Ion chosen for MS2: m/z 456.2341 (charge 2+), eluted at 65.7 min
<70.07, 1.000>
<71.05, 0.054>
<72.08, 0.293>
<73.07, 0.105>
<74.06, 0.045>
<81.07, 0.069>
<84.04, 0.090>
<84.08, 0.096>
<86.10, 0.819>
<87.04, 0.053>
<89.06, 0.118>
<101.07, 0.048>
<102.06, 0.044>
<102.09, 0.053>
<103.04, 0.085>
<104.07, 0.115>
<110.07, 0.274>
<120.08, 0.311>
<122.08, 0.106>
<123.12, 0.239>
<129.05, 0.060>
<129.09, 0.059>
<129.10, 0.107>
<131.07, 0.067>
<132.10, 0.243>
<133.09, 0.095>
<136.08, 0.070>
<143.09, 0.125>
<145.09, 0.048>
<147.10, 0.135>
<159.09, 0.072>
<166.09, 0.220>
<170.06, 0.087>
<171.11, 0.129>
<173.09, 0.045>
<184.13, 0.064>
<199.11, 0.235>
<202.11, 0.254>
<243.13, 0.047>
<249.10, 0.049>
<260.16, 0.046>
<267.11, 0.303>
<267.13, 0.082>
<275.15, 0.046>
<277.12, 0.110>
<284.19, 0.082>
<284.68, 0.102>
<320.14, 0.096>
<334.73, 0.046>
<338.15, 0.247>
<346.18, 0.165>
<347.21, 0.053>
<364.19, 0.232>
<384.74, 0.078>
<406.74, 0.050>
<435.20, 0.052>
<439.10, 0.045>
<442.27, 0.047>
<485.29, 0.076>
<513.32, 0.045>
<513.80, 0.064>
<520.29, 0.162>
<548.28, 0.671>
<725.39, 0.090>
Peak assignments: Imm-P at 70.07, Imm-L/I at 86.10, b5 at 548.28, Imm-F at 120.08, b2 at 267.11, Imm-H at 110.07, b3 at 338.15, internal PT at 199.11, y3 at 364.19, y1 at 166.09, y3-H2O at 346.18, a5 at 520.29, internal PT-CO at 171.11, b3-H2O at 320.14, Imm-E-H2O at 84.04, y2 at 267.13, b4 at 435.20, b2-H2O at 249.10, Imm-T at 74.06, Imm-E at 102.06
Match: HEAPIPTF
Match confidence: 99%
PTMs: none; Calculated monoisotopic mass: 910.4549 Da; Precursor mass error: -1.3 ppm; Intensity explained: 57%; Bond coverage: 6 of 7; From protein: SH2 domain-containing protein 2A (SH2D2A, Q9NP31); Observed mass: 910.454 Da; Order not shown by the fragments: H1-E2

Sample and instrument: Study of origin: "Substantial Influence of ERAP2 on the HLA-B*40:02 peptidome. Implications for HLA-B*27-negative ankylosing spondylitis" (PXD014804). Sample from Homo sapiens. Conditions of this sample: strain: HMy2.C1R transfected with HLA-B*40:02; material: B lymphoblastoid cells; extract: HLA class I-bound peptides (W6/32 immunoaffinity, acid elution). No enzymatic digestion preceded the measurement of these peptides. Instrument used: Q Exactive. Fragmentation used: HCD.